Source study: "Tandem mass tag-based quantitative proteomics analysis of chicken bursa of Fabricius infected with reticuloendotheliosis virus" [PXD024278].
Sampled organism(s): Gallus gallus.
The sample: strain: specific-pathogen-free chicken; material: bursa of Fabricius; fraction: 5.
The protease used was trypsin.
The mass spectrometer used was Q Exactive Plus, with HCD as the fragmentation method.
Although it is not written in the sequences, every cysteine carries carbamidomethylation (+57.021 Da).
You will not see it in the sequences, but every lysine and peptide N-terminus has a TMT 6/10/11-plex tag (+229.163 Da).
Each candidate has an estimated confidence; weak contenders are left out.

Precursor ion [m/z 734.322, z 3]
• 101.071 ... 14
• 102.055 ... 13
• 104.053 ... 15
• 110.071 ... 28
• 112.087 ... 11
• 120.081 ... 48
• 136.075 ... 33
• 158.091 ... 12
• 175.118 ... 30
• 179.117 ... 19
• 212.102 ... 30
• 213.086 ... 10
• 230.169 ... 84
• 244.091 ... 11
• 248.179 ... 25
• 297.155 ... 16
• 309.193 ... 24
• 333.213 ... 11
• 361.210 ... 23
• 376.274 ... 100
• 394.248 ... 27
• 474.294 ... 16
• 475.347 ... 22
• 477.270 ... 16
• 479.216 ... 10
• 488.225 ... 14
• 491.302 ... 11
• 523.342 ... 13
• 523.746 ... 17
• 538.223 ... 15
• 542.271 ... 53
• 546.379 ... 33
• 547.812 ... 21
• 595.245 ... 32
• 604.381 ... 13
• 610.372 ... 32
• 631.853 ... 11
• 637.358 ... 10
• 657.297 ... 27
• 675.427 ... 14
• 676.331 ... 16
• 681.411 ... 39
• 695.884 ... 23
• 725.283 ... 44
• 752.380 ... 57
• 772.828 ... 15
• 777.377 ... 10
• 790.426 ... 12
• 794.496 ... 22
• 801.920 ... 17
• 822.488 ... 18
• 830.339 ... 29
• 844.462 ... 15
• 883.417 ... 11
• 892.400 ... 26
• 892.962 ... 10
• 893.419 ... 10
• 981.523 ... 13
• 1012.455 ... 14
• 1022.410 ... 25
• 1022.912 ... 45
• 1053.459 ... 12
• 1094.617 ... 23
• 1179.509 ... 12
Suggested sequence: MLYDMENPPSDDYFGR with a sodium ion in place of a proton (+21.982 Da) (unlocalised) (strong, 90%)
From protein: Lipoma-preferred partner homolog (LPP, Q5F464)
Neutral mass: 2199.944 Da
Interpreted peaks: 175.118 = y1, 542.271 = y4, 657.297 = y5, 538.223 = y9 2+, 595.245 = y10 2+, 725.283 = y12 2+, 361.210 = b1, 474.294 = b2, 637.358 = b3, 752.380 = b4, 883.417 = b5, 1012.455 = b6, 158.091 = y1-NH3, 333.213 = a1, 102.055 = E immonium, 104.053 = M immonium, 112.087 = R-NH3 immonium, 120.081 = F immonium, 136.075 = Y immonium, 230.169 = cleaved tag